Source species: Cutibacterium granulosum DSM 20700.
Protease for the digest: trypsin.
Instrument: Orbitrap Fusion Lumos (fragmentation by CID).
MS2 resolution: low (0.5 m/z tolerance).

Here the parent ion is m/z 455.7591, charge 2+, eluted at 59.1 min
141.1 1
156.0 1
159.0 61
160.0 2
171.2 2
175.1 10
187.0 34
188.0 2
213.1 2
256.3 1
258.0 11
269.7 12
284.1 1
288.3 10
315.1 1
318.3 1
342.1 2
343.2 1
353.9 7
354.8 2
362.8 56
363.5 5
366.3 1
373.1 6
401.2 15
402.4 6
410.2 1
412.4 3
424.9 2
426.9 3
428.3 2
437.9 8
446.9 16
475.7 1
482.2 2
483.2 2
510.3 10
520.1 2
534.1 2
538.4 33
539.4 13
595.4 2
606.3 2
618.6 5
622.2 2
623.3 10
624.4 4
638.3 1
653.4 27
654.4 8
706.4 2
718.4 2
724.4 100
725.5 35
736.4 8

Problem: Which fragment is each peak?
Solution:
724.4	y6
159.0	a2
362.8	y6^2
725.5	y6 M+1
187.0	b2
538.4	y4
653.4	y5
446.9	parent-H2O^2
401.2	y3
539.4	y4 M+1
269.7	y4^2
258.0	b3
288.3	y2
623.3	b6
175.1	y1
510.3	b5
736.4	b7
654.4	y5 M+1
373.1	b4
402.4	y3 M+1
624.4	b6 M+1
412.4	y7^2
718.4	b7-H2O

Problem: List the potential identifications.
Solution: SVADHLLR, near certain

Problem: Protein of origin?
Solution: Pyruvate-flavodoxin oxidoreductase (L860_08700, A0A9X5R0A4), residues 958 to 965; it is shared, with other genes numbering 1.

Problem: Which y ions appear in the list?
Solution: y1, y2, y3, y4, y5, y6 and y7.

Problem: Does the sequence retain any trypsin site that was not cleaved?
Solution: Zero.

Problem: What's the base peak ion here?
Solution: Ion y6 is the peak at m/z 724.4: the last 6 residues (ADHLLR), charge 1+.